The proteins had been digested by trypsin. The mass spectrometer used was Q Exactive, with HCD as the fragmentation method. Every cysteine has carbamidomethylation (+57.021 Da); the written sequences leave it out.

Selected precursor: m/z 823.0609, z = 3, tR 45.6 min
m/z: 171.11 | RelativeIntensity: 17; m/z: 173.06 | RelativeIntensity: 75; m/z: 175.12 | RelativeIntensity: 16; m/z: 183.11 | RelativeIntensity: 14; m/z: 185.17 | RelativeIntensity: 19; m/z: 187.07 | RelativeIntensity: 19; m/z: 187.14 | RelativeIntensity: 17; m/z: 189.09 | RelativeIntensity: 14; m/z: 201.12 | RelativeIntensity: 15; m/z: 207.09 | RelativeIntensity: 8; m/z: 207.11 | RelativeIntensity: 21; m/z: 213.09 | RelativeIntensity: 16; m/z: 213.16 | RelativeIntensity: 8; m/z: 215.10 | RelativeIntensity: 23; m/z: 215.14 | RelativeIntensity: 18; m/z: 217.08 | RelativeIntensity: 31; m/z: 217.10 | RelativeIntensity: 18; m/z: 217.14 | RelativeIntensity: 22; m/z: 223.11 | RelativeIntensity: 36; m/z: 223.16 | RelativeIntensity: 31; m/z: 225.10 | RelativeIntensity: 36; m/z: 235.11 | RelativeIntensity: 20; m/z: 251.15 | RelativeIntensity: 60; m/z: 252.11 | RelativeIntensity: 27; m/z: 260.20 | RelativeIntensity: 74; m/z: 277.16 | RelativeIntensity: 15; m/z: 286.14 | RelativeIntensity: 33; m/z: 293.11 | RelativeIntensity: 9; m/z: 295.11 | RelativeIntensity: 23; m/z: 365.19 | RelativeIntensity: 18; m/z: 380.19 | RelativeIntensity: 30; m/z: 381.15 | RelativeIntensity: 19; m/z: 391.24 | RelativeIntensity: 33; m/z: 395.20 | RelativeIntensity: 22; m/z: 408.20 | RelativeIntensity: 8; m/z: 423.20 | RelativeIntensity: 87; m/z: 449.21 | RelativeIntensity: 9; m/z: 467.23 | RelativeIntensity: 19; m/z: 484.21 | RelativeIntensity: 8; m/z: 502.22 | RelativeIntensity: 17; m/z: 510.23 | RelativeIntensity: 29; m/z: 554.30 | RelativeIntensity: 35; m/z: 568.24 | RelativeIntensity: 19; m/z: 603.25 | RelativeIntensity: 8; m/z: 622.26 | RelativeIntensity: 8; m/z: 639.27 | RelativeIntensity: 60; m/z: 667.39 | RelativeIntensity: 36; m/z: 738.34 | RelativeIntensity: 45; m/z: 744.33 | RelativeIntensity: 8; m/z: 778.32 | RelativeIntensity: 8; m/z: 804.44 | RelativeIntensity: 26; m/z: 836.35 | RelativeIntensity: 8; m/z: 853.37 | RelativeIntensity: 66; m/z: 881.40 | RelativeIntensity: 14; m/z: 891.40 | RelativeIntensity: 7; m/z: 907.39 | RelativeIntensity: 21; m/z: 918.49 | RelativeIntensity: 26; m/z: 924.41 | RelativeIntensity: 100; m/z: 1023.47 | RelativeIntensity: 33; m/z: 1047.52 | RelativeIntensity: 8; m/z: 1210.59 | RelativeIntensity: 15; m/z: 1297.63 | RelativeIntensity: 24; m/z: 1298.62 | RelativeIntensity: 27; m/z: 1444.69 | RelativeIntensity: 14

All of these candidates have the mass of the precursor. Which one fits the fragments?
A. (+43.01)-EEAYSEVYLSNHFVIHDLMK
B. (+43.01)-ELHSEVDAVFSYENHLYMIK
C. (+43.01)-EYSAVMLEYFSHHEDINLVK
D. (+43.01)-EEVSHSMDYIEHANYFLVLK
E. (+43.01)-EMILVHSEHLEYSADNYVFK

Select B ((+43.01)-ELHSEVDAVFSYENHLYMIK).

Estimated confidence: very likely, 90%
Peak labels:
mz,ion
171.11,internal AV
173.06,b1
187.07,internal DA
189.09,internal SE-CO
207.09,internal HS-H2O
207.11,internal FS-CO
215.10,internal VD
217.08,internal SE
217.10,internal FS-H2O
223.16,internal LH-CO
225.10,internal HS
235.11,internal FS
251.15,internal LH
252.11,internal NH
260.20,y2
277.16,internal LY
286.14,b2
293.11,internal YE
295.11,internal YM
365.19,internal NHL
381.15,internal ENH
391.24,y3
395.20,a3
408.20,internal LYM
423.20,b3
467.23,internal LHSE
510.23,b4
554.30,y4
639.27,b5
667.39,y5
738.34,b6
804.44,y6
853.37,b7
918.49,y7
924.41,b8
1023.47,b9
1047.52,y8
1210.59,y9
1297.63,y10
1298.62,y10 isotope
1444.69,y11